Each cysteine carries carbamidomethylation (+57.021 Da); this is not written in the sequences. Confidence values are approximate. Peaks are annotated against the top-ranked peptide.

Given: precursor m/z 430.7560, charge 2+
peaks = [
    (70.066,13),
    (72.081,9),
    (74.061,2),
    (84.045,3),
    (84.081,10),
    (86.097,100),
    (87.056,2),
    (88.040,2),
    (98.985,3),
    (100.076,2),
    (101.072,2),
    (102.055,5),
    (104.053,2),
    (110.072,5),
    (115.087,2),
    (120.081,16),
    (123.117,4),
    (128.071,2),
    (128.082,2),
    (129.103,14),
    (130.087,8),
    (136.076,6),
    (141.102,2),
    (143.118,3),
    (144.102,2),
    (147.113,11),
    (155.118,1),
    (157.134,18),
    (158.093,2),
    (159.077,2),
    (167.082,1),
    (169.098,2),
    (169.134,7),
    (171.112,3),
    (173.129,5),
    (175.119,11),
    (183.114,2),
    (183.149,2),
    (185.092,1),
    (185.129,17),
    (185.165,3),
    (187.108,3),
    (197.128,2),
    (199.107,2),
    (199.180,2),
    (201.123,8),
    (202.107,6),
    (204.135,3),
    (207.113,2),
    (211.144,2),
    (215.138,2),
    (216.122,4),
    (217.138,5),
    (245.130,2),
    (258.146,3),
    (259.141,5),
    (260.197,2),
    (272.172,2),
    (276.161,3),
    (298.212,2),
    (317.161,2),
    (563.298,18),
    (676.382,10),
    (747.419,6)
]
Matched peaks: 175.12 -> y1, 563.30 -> y5, 676.38 -> y6, 747.42 -> y7, 185.13 -> b2, 298.21 -> b3, 158.09 -> y1-NH3, 259.14 -> y2-NH3, 157.13 -> a2, 173.13 -> internal-VT-CO, 183.11 -> internal-VT-H2O, 201.12 -> internal-VT, 217.14 -> internal-IM-CO, 245.13 -> internal-IM, 258.15 -> internal-GVT, 72.08 -> immonium V, 74.06 -> immonium T, 86.10 -> immonium L/I, 104.05 -> immonium M
Possible sequences:
* LAIMGVTR, probability 85%
* IAIMREK, probability 10%
Another sequence also explains some of the peaks.
Formula: C37H69N11O10S | Monoisotopic mass: 859.4950 Da | Precursor mass error: +2.9 ppm | Explained intensity: 56% | Protein: Enoyl reductase (ER) domain-containing protein (CELE_ZK829.7, Q23624) | Position in protein: 291-298 | Organism: Caenorhabditis elegans | Measured neutral mass: 859.497 Da | Stretches of unproven order: M4-T7

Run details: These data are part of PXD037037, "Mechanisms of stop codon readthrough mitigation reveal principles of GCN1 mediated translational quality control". The study's record names Caenorhabditis elegans and Homo sapiens. Enzyme used for proteolysis: trypsin. Fragmentation by HCD; spectra measured on Q Exactive HF.